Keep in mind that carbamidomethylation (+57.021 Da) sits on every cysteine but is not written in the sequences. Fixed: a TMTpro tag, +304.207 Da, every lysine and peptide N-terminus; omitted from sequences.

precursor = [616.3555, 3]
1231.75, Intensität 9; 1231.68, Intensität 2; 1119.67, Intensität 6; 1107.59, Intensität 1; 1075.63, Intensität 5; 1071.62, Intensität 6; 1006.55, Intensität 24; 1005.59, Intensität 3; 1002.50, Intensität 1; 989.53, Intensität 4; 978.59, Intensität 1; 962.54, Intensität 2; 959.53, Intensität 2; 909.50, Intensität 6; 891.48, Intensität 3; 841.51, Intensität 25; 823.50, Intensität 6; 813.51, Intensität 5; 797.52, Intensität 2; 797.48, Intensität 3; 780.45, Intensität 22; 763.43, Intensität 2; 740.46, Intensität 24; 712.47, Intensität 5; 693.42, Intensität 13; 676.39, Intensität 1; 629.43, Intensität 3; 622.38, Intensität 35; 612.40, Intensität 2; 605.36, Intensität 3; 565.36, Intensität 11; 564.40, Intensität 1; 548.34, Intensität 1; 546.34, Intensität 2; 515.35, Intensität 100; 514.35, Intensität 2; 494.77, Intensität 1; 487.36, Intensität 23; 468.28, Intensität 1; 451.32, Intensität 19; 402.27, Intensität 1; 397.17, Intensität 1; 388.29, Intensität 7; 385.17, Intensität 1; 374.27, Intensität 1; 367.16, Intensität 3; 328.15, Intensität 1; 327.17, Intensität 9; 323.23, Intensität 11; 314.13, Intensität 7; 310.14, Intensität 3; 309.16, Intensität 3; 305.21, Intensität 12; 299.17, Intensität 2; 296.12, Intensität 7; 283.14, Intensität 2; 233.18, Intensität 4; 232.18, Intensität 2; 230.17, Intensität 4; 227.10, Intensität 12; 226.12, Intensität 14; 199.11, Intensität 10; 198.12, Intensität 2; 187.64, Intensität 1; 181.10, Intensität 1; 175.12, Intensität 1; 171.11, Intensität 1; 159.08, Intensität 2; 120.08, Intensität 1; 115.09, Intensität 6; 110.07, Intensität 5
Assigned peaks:
y1 +K	451.32
y2 +N	565.36
y3 +G	622.38
y4 +A	693.42
y5 +S	780.45
y6 +E	909.50
y7 +P	1006.55
y8 +T	1107.59
b1 +P	402.27
b2 +I	515.35
b3 +P	612.40
b4 +Q	740.46
b5 +T	841.51
y2-NH3	548.34
y3-NH3	605.36
y4-NH3	676.39
y5-NH3	763.43
y6-H2O	891.48
y7-NH3	989.53
y7-H2O^2	494.77
b5-H2O	823.50
a1	374.27
a2	487.36
a4	712.47
a5	813.51
internal-SA	159.08
internal-TP-CO	171.11
internal-TP-H2O	181.10
internal-PQ-CO	198.12
internal-TP	199.11
internal-PQ	226.12
internal-PE	227.10
internal-PES-H2O	296.12
internal-PQT-H2O	309.16
internal-TPE-H2O	310.14
internal-PES	314.13
internal-PQT	327.17
internal-TPE	328.15
internal-PESA	385.17
cleaved tag	305.21
Match: PIPQTPESAGNK, high
Modifications: only the fixed ones
Formula: C69[13C]14H137N17[15N]4O25
Calculated mass: 1846.0446 Da
Error: +0.1 ppm
Matched intensity: 81%
Bond coverage: 11 of 11
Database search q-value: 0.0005
Taxon: Rattus norvegicus
Residues whose order the peaks leave open: none

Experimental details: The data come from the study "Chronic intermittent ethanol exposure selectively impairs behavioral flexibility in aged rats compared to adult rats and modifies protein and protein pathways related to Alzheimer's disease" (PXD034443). Sampled organism(s): Rattus norvegicus. The sample: material: hippocampus; time: aged (70 weeks old at start); tmt mix: ethanol gavage and water gavage rats; fraction: 4. Proteins were proteolysed with trypsin. Source instrument: Q Exactive HF.